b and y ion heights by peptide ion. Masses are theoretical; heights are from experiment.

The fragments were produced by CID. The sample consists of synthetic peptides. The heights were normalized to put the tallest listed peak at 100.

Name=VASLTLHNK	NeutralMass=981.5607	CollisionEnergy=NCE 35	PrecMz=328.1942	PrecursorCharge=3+
171.113 : 12 = b2, 261.156 : 2 = y2, 306.677 : 2 = y5^2, 363.219 : 3 = y6^2, 398.215 : 5 = y3, 406.735 : 100 = y7^2
418.735 : 1 = b8^2, 442.253 : 45 = y8^2, 612.346 : 3 = y5
$$$$

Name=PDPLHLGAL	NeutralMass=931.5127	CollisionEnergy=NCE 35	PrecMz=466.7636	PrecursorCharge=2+
203.139 : 3 = y2, 213.087 : 48 = b2, 260.160 : 4 = y3, 280.645 : 2 = b5^2, 310.140 : 1 = b3, 337.187 : 4 = b6^2
360.724 : 13 = y7^2, 365.698 : 7 = b7^2, 373.245 : 11 = y4, 401.216 : 35 = b8^2, 418.237 : 1 = y8^2, 423.224 : 6 = b4
510.303 : 8 = y5, 560.283 : 16 = b5, 623.388 : 1 = y6, 673.367 : 17 = b6, 720.440 : 100 = y7, 730.388 : 3 = b7
801.425 : 4 = b8, 835.467 : 9 = y8
$$$$

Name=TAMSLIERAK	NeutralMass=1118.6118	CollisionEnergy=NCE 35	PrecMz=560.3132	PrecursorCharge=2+
173.092 : 7 = b2, 218.150 : 3 = y2, 304.133 : 4 = b3, 365.235 : 3 = y6^2, 374.251 : 27 = y3, 391.165 : 7 = b4
408.751 : 15 = y7^2, 451.742 : 4 = b8^2, 474.271 : 100 = y8^2, 487.260 : 4 = b9^2, 503.294 : 39 = y4, 504.249 : 16 = b5
509.789 : 21 = y9^2, 616.378 : 70 = y5, 617.333 : 21 = b6, 729.462 : 33 = y6, 746.375 : 4 = b7, 816.494 : 59 = y7
902.476 : 12 = b8, 947.534 : 28 = y8, 973.514 : 21 = b9
$$$$

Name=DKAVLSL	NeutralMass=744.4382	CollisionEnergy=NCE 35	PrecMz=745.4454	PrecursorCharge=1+
244.129 : 3 = b2, 315.166 : 5 = b3, 332.218 : 2 = y3, 414.235 : 35 = b4, 431.286 : 2 = y4, 502.324 : 5 = y5
527.319 : 100 = b5, 614.351 : 63 = b6, 630.419 : 15 = y6
$$$$

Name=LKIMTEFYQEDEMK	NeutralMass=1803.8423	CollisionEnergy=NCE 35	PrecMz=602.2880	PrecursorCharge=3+
242.186 : 19 = b2, 243.659 : 6 = b4^2, 261.615 : 5 = y4^2, 278.153 : 13 = y2, 294.183 : 1 = b5^2, 326.136 : 7 = y5^2
355.270 : 6 = b3, 358.704 : 4 = b6^2, 390.166 : 21 = y6^2, 407.196 : 7 = y3, 432.238 : 6 = b7^2, 471.697 : 58 = y7^2
486.311 : 32 = b4, 513.770 : 23 = b8^2, 522.223 : 45 = y4, 545.232 : 55 = y8^2, 577.799 : 43 = b9^2, 587.359 : 33 = b5
609.753 : 2 = y9^2, 642.321 : 14 = b10^2, 651.265 : 100 = y5, 660.277 : 41 = y10^2, 699.834 : 12 = b11^2, 716.401 : 38 = b6
725.797 : 11 = y11^2, 764.355 : 25 = b12^2, 779.324 : 93 = y6, 782.339 : 42 = y12^2, 829.876 : 14 = b13^2, 846.386 : 12 = y13^2
863.470 : 45 = b7, 942.387 : 35 = y7, 1026.533 : 19 = b8, 1089.456 : 7 = y8, 1154.591 : 2 = b9
$$$$

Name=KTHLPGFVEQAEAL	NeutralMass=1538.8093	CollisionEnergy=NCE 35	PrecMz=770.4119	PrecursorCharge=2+
367.209 : 2 = b3, 480.293 : 23 = b4, 531.277 : 2 = y5, 569.306 : 4 = b10^2, 604.825 : 11 = b11^2, 634.367 : 1 = b6
655.841 : 5 = y12^2, 660.320 : 9 = y6, 669.346 : 62 = b12^2, 704.865 : 100 = b13^2, 706.364 : 4 = y13^2, 759.388 : 1 = y7
781.436 : 4 = b7, 880.504 : 10 = b8, 1009.547 : 7 = b9, 1060.531 : 44 = y10, 1137.605 : 6 = b10, 1173.615 : 4 = y11
1208.642 : 5 = b11, 1310.674 : 3 = y12, 1337.685 : 1 = b12
$$$$

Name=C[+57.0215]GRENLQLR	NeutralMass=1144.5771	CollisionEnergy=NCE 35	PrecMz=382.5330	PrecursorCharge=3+
144.605 : 1 = y2^2, 175.119 : 11 = y1, 187.584 : 1 = b3^2, 208.634 : 3 = y3^2, 252.105 : 3 = b4^2, 265.176 : 13 = y4^2
288.203 : 67 = y2, 309.127 : 17 = b5^2, 322.198 : 3 = y5^2, 365.669 : 41 = b6^2, 374.160 : 14 = b3, 416.262 : 100 = y3
429.698 : 11 = b7^2, 464.770 : 10 = y7^2, 486.240 : 18 = b8^2, 493.281 : 18 = y8^2, 503.203 : 4 = b4, 529.346 : 16 = y4
617.246 : 17 = b5, 643.389 : 2 = y5, 730.330 : 5 = b6
$$$$